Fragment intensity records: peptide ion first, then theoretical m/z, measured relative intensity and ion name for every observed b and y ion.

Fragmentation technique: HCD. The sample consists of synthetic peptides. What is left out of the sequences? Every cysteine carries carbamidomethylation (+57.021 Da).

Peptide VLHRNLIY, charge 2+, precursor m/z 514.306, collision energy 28
(182.081, 150) <y1>,(213.160, 70) <b2>,(295.165, 70) <y2>,(310.685, 90) <b5(2+)>,
(350.219, 40) <b3>,(367.227, 999) <b6(2+)>,(408.230, 360) <y6(2+)>,(423.769, 380) <b7(2+)>,
(464.772, 120) <y7(2+)>,(506.320, 20) <b4>,(620.363, 50) <b5>,(678.393, 90) <y5>,
(733.447, 440) <b6>,(815.452, 340) <y6>,(846.531, 150) <b7>,(928.536, 40) <y7>

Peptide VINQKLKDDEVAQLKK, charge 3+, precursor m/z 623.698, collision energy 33
(147.113, 280) <y1>,(213.160, 350) <b2>,(275.208, 260) <y2>,(294.197, 20) <y5(2+)>,
(327.203, 80) <b3>,(343.732, 20) <y6(2+)>,(388.292, 140) <y3>,(455.261, 30) <b4>,
(465.766, 30) <y8(2+)>,(470.285, 40) <b8(2+)>,(516.350, 110) <y4>,(523.280, 30) <y9(2+)>,
(527.798, 40) <b9(2+)>,(583.356, 20) <b5>,(587.388, 320) <y5>,(592.320, 50) <b10(2+)>,
(641.854, 30) <b11(2+)>,(643.869, 100) <y11(2+)>,(677.372, 20) <b12(2+)>,(686.456, 170) <y6>,
(696.440, 60) <b6>,(707.917, 250) <y12(2+)>,(741.402, 30) <b13(2+)>,(771.946, 120) <y13(2+)>,
(815.499, 130) <y7>,(828.968, 999) <y14(2+)>,(885.510, 270) <y15(2+)>,(930.525, 120) <y8>,
(1045.552, 200) <y9>,(1173.647, 140) <y10>,(1183.632, 40) <b10>,(1286.731, 130) <y11>,
(1414.826, 20) <y12>

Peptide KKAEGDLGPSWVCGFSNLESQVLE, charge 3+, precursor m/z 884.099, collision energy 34
(129.102, 490) <b2(2+)>,(148.060, 689) <y1>,(257.197, 70) <b2>,(261.145, 999) <y2>,
(315.166, 160) <b6(2+)>,(360.213, 30) <y3>,(457.277, 60) <b4>,(492.261, 40) <b10(2+)>,
(585.301, 100) <b11(2+)>,(629.325, 190) <b6>,(634.835, 70) <b12(2+)>,(714.851, 60) <b13(2+)>,
(742.409, 180) <b7>,(743.361, 110) <b14(2+)>,(799.431, 220) <b8>,(816.896, 150) <b15(2+)>,
(860.412, 100) <b16(2+)>,(917.433, 430) <b17(2+)>,(973.975, 210) <b18(2+)>,(983.516, 70) <b10>,
(1038.496, 150) <b19(2+)>,(1082.012, 60) <b20(2+)>,(1146.042, 90) <b21(2+)>,(1169.595, 100) <b11>,
(1195.576, 50) <b22(2+)>,(1268.663, 130) <b12>

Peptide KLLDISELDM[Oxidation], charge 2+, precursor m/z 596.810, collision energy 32
(166.053, 979) <y1>,(242.186, 60) <b2>,(281.080, 999) <y2>,(355.270, 170) <b3>,
(394.164, 220) <y3>,(470.297, 250) <b4>,(523.207, 20) <y4>,(583.381, 370) <b5>,
(610.239, 80) <y5>,(670.413, 90) <b6>,(723.323, 10) <y6>,(799.456, 390) <b7>,
(912.540, 250) <b8>,(1027.567, 430) <b9>

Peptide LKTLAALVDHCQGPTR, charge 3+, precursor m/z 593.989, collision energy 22
(242.186, 220) <b2>,(343.234, 30) <b3>,(428.198, 40) <y7(2+)>,(456.318, 20) <b4>,
(527.355, 10) <b5>,(535.246, 20) <y9(2+)>,(558.299, 20) <y5>,(591.788, 30) <y10(2+)>,
(598.392, 20) <b6>,(627.306, 80) <y11(2+)>,(662.825, 130) <y12(2+)>,(719.367, 130) <y13(2+)>,
(769.891, 999) <y14(2+)>,(833.938, 30) <y15(2+)>

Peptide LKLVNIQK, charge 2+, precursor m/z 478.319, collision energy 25
(147.113, 60) <y1>,(242.186, 280) <b2>,(275.171, 40) <y2>,(355.270, 70) <b3>,
(388.255, 30) <y3>,(421.777, 330) <y7(2+)>,(454.339, 20) <b4>,(502.298, 110) <y4>,
(568.382, 20) <b5>,(601.367, 230) <y5>,(681.466, 30) <b6>,(714.451, 999) <y6>,
(809.524, 40) <b7>,(842.546, 40) <y7>

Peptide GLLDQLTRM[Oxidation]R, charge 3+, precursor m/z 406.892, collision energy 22
(171.113, 80) <b2>,(410.727, 60) <y6(2+)>,(468.240, 270) <y7(2+)>,(524.782, 999) <y8(2+)>